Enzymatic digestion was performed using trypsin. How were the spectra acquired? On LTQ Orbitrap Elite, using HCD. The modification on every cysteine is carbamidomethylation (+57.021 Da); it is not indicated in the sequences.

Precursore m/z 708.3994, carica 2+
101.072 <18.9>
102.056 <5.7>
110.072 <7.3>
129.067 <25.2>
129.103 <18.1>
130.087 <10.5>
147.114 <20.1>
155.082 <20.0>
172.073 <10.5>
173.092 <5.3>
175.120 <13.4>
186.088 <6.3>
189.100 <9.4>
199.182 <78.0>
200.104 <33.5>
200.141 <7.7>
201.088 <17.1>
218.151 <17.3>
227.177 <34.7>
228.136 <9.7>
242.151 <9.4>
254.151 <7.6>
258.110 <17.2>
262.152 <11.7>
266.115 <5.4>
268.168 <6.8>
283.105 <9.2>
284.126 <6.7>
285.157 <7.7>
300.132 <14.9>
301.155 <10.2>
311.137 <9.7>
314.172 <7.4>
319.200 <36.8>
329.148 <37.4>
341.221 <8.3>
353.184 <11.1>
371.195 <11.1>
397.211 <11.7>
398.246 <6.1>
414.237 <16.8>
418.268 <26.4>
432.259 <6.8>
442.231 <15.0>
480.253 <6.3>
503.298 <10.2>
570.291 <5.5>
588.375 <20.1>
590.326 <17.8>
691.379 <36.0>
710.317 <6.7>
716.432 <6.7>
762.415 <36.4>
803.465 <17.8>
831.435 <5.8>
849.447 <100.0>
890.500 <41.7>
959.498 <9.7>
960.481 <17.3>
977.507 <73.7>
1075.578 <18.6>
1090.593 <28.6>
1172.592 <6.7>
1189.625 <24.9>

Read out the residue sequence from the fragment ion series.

Given a precursor m/z of 708.3994 and a charge of 2+, the neutral mass equals 1414.784 Da.

The y series is read from the C-terminus and starts from water plus a proton (19.018):
y1 147.114: +128.096 = K
y2 218.151: +71.037 = A
y3 319.200: +101.049 = T
y4 418.268: +99.068 = V
y6 588.375: +170.107 = a gap that may be A + V, or G + L/I (this step gives no order)
y7 716.432: +128.057 = Q
y8 803.465: +87.033 = S
y9 890.500: +87.035 = S
y11 1075.578: +185.078 = a gap that may be A + N, or G + Q (this step gives no order)
y12 1189.625: +114.047 = N
Final y -> MH+: 226.17 = perhaps L/I + L/I

The b-ion series, read from the N-terminus, with a start of 1.007 (one proton):
b2 227.177: +226.170 = perhaps L/I + L/I
b3 341.221: +114.044 = N
b4 398.246: +57.025 = G

Between the cleavages of b 398.246 and y 890.500, by the precursor mass: 128.05 = Q

Together the steps give (226.170 Da)NGQSSQ(170.107 Da)VTAK, with each open stretch written as its mass.

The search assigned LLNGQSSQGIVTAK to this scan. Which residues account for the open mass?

226.170 Da is LL, whose residues add up to 226.168.
170.107 Da is GI, whose residues add up to 170.106.
The whole peptide comes to 1414.778 Da, against 1414.784 measured.

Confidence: very strong, 99%
Peak labels: 147.114 = y1, 218.151 = y2, 319.200 = y3, 418.268 = y4, 588.375 = y6, 716.432 = y7, 803.465 = y8, 890.500 = y9, 1075.578 = y11, 1189.625 = y12, 227.177 = b2, 341.221 = b3, 398.246 = b4, 129.103 = y1-18, 130.087 = y1-17, 200.141 = y2-18, 1172.592 = y12-17, 199.182 = a2, 285.157 = int(LNG), 300.132 = int(NGQ), 101.072 = imm. Q